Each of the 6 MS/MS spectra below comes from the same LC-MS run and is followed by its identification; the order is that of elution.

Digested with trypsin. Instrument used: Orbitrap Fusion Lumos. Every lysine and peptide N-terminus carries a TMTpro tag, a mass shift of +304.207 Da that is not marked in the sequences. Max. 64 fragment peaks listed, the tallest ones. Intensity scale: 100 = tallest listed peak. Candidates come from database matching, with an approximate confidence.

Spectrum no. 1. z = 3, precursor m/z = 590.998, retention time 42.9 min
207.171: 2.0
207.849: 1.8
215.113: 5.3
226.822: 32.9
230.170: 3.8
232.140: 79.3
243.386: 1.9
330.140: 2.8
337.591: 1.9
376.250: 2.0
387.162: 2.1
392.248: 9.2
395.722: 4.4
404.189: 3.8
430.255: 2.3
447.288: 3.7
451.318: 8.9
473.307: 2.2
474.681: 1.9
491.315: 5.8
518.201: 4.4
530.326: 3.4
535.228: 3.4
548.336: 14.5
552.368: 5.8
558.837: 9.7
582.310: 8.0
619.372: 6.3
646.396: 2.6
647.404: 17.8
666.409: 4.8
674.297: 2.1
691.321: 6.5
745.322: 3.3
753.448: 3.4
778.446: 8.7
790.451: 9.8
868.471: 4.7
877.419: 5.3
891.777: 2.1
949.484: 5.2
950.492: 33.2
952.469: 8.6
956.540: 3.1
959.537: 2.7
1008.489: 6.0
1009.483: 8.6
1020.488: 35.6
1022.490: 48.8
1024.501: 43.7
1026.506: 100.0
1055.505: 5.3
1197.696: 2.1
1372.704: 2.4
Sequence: AATANGIDSNTK
Assignment confidence: 90%
Not ruled out: -
Chemical formula: C62[13C]14H129N17[15N]4O26
Labelled peaks:
376.250  b1
447.288  b2
451.318  y1
530.326  b3-H2O
548.336  b3
552.368  y2
619.372  b4
666.409  y3
753.448  y4
868.471  y5

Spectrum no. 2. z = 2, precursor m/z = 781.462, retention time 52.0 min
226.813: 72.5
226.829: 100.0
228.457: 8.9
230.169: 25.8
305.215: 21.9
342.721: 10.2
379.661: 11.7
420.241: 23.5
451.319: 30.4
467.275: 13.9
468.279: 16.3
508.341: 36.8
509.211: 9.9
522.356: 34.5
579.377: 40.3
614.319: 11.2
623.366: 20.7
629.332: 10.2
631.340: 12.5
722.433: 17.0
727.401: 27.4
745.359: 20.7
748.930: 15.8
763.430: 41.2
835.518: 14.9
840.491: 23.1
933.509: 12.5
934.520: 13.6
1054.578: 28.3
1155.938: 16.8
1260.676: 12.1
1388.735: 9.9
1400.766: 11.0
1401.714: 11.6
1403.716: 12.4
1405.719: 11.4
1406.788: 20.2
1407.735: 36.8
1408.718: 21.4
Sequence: DGHLIVN(+0.98)GK
Assignment confidence: 99%
Not ruled out: -
Chemical formula: C57[13C]14H118N14[15N]4O20
Labelled peaks:
305.215  whole tag
420.241  b1
451.319  y1
508.341  y2
614.319  b3
623.366  y3
722.433  y4
727.401  b4
835.518  y5
840.491  b5
1054.578  b7

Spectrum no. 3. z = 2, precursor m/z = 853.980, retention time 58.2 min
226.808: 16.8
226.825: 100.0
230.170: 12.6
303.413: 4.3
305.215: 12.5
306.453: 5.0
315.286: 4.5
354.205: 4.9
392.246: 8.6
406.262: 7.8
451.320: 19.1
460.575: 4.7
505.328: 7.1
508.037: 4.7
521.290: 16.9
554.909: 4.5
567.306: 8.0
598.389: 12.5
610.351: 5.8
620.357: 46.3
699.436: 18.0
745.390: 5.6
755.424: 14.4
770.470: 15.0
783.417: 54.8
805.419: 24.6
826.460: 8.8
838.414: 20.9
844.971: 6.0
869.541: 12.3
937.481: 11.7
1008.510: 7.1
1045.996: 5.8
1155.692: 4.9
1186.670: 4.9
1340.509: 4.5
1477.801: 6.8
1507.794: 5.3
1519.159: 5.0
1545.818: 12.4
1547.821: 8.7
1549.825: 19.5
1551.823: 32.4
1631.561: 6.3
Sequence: TN(+0.98)TTDVATFK
Assignment confidence: 99%
Not ruled out: -
Chemical formula: C63[13C]14H125N13[15N]4O25
Labelled peaks:
305.215  whole tag
406.262  b1
451.320  y1
521.290  b2
598.389  y2
699.436  y3
770.470  y4
838.414  b5
844.971  p-H2O²⁺
869.541  y5
937.481  b6
1008.510  b7
1186.670  y8

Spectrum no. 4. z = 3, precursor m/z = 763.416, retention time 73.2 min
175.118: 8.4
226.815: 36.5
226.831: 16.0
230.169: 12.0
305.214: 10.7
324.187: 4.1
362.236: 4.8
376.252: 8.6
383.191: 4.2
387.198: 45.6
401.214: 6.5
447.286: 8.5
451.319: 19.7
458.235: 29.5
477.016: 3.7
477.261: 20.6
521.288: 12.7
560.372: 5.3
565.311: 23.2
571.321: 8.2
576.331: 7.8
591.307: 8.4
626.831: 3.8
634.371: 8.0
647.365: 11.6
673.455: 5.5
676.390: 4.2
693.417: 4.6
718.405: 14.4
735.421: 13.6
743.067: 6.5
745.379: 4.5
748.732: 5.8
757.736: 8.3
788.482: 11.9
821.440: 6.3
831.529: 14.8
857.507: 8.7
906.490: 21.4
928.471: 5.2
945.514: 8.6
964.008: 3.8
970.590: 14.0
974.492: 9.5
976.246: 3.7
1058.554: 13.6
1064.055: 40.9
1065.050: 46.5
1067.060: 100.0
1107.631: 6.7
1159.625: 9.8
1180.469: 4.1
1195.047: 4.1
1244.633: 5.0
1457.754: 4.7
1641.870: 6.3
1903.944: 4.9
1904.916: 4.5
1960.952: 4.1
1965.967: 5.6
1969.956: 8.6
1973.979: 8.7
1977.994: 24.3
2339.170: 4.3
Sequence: GDVAALNVDALTENQK + a sodium ion in place of a proton (+21.982 Da) (site open)
Assignment confidence: 90%
Not ruled out: -
Labelled peaks:
305.214  whole tag
362.236  b1
451.319  y1
477.261  b2
576.331  b3
647.365  b4
676.390  y3-NH3
693.417  y3
718.405  b5
757.736  p-NH3³⁺
821.440  y12²⁺
906.490  y14²⁺
964.008  y15²⁺
1107.631  y7
1244.633  y8
1457.754  y10
1641.870  y12

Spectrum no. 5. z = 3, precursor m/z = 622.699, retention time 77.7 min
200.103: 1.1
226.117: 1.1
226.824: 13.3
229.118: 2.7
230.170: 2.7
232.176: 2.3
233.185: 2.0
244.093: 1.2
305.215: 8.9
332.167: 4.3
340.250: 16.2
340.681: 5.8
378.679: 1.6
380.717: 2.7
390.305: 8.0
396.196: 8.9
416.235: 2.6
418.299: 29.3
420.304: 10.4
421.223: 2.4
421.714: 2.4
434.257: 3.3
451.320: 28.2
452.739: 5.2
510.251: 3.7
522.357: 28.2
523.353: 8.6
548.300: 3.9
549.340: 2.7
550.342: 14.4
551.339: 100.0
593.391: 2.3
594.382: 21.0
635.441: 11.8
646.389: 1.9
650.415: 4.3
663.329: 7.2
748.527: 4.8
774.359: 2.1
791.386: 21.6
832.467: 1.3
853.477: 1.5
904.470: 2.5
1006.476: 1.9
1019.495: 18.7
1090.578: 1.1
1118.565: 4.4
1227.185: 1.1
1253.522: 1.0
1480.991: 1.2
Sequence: Q(+0.98)NDQIDVLLAK
Assignment confidence: 90%
Not ruled out: QN(+0.98)DQIDVLLAK [5%]
These differ only in where the modification sits.
Chemical formula: C70[13C]14H142N16[15N]4O26
Labelled peaks, taking the likeliest candidate:
305.215  whole tag
434.257  b1
451.320  y1
522.357  y2
548.300  b2
635.441  y3
663.329  b3
748.527  y4
774.359  b4-NH3
791.386  b4
904.470  b5
1019.495  b6
1118.565  b7

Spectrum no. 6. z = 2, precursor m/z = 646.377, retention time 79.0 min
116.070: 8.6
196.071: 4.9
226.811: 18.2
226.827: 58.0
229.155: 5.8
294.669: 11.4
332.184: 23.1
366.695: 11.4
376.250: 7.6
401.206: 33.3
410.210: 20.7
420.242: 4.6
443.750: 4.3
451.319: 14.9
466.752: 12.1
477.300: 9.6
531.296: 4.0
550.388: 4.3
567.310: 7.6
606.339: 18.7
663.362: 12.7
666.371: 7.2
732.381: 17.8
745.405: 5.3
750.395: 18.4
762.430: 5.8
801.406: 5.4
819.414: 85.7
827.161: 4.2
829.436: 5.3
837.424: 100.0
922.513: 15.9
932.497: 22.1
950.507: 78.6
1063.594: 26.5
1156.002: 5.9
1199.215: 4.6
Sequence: ATQ(+0.98)GSSLLIP
Assignment confidence: 99%
Not ruled out: -
Chemical formula: C51[13C]7H99N11[15N]2O19
Labelled peaks:
116.070  y1
229.155  y2
376.250  b1
477.300  b2
606.339  b3
663.362  b4
732.381  b5-H2O
750.395  b5
819.414  b6-H2O
837.424  b6
922.513  a7
932.497  b7-H2O
950.507  b7
1063.594  b8